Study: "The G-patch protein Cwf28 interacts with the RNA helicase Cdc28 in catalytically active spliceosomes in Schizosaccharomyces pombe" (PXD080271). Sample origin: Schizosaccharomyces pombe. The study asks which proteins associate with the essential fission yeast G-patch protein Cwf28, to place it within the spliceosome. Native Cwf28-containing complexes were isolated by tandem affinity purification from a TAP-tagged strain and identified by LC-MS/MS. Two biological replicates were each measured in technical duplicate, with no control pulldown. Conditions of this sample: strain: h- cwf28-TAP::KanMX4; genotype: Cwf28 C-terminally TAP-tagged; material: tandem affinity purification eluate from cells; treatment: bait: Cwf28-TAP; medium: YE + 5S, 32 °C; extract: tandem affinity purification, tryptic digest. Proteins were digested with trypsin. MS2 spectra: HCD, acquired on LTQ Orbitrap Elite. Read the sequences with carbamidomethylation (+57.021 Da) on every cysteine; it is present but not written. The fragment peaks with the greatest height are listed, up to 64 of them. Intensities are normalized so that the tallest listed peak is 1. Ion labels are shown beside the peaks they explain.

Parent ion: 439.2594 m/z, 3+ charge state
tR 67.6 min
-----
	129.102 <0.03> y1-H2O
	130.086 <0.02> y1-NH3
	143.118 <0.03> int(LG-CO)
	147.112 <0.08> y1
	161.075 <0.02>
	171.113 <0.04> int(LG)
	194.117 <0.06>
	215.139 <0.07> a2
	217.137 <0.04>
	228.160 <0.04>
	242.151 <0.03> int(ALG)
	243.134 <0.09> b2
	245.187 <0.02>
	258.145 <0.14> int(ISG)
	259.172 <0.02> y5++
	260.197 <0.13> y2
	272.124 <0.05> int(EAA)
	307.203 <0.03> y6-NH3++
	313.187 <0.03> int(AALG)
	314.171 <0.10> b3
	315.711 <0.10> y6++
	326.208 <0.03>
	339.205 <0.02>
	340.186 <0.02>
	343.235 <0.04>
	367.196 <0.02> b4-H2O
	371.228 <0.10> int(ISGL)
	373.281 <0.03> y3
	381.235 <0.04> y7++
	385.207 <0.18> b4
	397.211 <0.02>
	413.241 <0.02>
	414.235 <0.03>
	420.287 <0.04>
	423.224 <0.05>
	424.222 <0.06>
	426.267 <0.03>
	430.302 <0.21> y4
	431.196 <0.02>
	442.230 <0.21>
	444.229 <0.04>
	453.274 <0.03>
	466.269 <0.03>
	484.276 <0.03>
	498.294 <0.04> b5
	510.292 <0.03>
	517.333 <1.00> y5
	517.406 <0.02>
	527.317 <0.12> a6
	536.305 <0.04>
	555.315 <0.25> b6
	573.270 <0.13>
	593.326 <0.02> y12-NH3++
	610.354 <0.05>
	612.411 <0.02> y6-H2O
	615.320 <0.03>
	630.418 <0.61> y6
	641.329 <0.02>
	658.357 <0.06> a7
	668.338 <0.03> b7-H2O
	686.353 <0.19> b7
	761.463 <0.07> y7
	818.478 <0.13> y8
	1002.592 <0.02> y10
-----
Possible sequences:
  IEAALGMISGLIK | 0.99
Molecular formula: C59H106N14O17S | Precursor error: -1.3 ppm | Intensity explained: 77% | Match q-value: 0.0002 | Source protein: Elongator complex protein 1 (elp1, O59704) | Precursor neutral mass: 1314.756 Da | Order not shown by the fragments: I1-E2